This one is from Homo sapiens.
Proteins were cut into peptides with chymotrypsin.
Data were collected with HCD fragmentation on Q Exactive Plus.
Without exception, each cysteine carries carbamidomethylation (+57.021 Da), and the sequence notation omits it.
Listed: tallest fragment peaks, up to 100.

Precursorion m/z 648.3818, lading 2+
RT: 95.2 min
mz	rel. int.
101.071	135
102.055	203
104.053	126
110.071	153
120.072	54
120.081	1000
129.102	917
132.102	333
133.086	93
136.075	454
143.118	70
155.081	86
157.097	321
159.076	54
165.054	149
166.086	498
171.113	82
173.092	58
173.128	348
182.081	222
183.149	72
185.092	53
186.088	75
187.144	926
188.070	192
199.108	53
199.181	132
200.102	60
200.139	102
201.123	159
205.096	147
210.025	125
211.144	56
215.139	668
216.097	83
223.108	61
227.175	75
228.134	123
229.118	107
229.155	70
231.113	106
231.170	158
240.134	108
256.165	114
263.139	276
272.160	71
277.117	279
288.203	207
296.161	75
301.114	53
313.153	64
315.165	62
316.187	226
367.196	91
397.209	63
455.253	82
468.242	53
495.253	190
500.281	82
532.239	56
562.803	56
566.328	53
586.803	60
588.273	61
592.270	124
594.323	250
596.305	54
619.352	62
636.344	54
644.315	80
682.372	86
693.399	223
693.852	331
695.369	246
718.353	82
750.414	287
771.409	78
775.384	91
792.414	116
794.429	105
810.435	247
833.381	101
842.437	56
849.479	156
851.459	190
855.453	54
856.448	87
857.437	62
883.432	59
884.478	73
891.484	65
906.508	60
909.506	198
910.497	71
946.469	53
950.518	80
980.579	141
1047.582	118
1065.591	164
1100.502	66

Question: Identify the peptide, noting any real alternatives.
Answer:
1. TITPPTAQVVGVL (99%)

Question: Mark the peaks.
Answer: y1 132.102, y2 231.170, y10 980.579, b2 215.139, b3 316.187, b7 682.372, b8 810.435, b9 909.506, b11 1065.591, b9-H2O 891.484, b11-H2O 1047.582, a2 187.144, internal VVG 256.165, internal TPP 296.161, internal PPTA 367.196, internal TPPT 397.209, internal PPTAQ 495.253, internal PPTAQV 594.323, Imm-Q 101.071

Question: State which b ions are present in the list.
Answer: b2, b3, b7, b8, b9 and b11.

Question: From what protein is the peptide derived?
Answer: F-actin-capping protein subunit alpha-1 (CAPZA1, P52907), residues 180 to 192.

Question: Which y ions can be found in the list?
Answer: y1, y2 and y10.

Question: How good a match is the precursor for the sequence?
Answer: Error -0.5 ppm vs. calculated m/z 648.3821.